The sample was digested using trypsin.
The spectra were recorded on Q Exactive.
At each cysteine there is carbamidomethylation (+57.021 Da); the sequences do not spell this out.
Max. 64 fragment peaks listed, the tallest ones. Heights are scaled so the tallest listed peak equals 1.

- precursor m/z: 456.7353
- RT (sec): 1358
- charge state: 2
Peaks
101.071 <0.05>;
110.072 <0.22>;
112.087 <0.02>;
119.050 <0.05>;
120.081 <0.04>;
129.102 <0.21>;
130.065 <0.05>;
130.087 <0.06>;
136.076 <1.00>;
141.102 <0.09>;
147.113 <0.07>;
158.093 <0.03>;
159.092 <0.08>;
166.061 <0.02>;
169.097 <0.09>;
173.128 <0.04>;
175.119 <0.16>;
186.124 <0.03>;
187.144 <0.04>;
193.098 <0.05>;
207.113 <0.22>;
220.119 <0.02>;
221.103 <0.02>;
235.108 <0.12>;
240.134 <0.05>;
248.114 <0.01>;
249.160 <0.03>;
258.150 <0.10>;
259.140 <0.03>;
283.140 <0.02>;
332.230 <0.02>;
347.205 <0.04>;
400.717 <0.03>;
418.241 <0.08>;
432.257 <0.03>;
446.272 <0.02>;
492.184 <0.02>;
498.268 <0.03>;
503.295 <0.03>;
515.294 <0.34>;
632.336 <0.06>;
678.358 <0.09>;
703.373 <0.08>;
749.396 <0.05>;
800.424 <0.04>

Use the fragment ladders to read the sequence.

Precursor (2+) at m/z 456.7353: neutral mass 911.456 Da.

Start at 19.018 (water plus a proton) and follow the y series from the C-terminus:
y1 175.119: +156.101 = R
y3 347.205: +172.086 = a gap (could be A + T, in either order)
y4 418.241: +71.036 = A
y5 515.294: +97.053 = P
y6 678.358: +163.064 = Y
y7 749.396: +71.038 = A
MH+ minus the last y ion: 163.07 = Y

Partial sequence: YAYPA<172.086>R.

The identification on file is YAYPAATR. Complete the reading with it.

AT weighs 172.085, for the gap of 172.086.
Peptide mass: 911.450 Da (calculated).

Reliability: 0.99
Annotation:
112.087  imm(R-NH3)
136.076  imm(Y)
141.102  internal PA-CO
158.093  y1-NH3
169.097  internal PA
175.119  y1
207.113  a2
235.108  b2
240.134  internal PAA
258.150  y5^2
259.140  y2-NH3
347.205  y3
418.241  y4
498.268  y5-NH3
515.294  y5
678.358  y6
749.396  y7